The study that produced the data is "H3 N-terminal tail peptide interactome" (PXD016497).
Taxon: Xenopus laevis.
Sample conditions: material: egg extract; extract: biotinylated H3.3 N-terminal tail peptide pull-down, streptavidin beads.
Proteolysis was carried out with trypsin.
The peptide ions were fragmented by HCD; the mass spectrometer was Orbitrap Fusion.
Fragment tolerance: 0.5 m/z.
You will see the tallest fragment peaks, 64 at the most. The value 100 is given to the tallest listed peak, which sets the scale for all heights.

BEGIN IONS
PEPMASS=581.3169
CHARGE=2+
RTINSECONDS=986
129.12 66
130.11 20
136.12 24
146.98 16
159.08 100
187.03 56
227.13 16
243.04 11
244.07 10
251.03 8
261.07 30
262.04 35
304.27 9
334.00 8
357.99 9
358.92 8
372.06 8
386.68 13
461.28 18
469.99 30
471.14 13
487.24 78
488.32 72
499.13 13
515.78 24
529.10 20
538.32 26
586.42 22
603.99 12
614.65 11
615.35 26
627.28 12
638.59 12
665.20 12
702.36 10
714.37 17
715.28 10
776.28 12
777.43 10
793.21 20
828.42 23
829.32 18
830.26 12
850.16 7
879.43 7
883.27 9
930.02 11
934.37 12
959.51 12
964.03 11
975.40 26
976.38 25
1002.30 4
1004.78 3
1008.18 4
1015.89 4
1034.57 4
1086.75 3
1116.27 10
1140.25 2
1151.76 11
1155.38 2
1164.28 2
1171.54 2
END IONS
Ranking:
1. SVFNVKPENK [99%]
Mods: none | Formula: C52H84N14O16 | Matched intensity: 42% | Cleavages seen: 8 of 9 | Observed mass: 1160.619 Da | Order not shown by the fragments: S1-V2
Fragment matches:
y1-H2O: 129.12
y1: 146.98
a2: 159.08
b2: 187.03
y2-H2O: 243.04
y2: 261.07
b3: 334.00
y3-H2O: 372.06
b7++: 386.68
y4: 487.24
y5: 615.35
y6: 714.37
y6 iso1: 715.28
y7: 828.42
y8: 975.40